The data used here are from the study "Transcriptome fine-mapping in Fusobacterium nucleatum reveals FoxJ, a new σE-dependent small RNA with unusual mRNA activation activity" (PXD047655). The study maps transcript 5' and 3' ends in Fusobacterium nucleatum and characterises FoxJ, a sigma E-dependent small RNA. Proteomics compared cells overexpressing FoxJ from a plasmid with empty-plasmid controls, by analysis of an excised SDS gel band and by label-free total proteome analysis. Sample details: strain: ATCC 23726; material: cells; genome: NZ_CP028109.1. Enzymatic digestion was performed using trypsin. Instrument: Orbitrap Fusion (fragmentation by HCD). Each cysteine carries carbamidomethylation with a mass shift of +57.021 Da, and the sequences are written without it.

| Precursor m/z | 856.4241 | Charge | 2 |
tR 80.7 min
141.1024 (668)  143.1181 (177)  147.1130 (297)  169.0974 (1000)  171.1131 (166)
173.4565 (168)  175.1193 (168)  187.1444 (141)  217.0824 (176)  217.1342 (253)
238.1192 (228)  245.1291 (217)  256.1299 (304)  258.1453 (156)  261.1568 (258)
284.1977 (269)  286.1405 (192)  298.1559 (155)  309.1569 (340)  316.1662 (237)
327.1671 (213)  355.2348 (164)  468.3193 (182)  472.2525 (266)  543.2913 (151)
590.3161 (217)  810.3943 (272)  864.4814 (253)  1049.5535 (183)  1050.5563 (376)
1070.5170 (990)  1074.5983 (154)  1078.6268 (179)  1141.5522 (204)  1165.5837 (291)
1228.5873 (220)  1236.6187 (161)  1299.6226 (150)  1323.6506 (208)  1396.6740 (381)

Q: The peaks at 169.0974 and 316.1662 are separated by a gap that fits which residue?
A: The spacing of 147.0688 matches phenylalanine (F), whose residue mass is 147.0684.

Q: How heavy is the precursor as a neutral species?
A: 1710.834 Da, i.e. (m/z − 1.00728) × 2.

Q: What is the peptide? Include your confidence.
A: APFPASAPYGYSELNK
Posterior probability: 99%
Runners-up: none in contention

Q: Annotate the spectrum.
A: 169.0974 = b2; 1070.5170 = y9; 141.1024 = a2; 1396.6740 = y13; 256.1299 = internal PAS; 147.1130 = y1; 810.3943 = y7; 261.1568 = y2; 217.1342 = internal PF-CO; 316.1662 = b3; 238.1192 = internal PAS-H2O; 1228.5873 = y11; 590.3161 = y5; 245.1291 = internal PF; 327.1671 = internal PASA; 1141.5522 = y10; 217.0824 = internal SE; 298.1559 = b3-H2O; 1299.6226 = y12

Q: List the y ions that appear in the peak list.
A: y1, y2, y5, y7, y9, y10, y11, y12 and y13.

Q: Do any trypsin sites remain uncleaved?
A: Missed cleavages: none.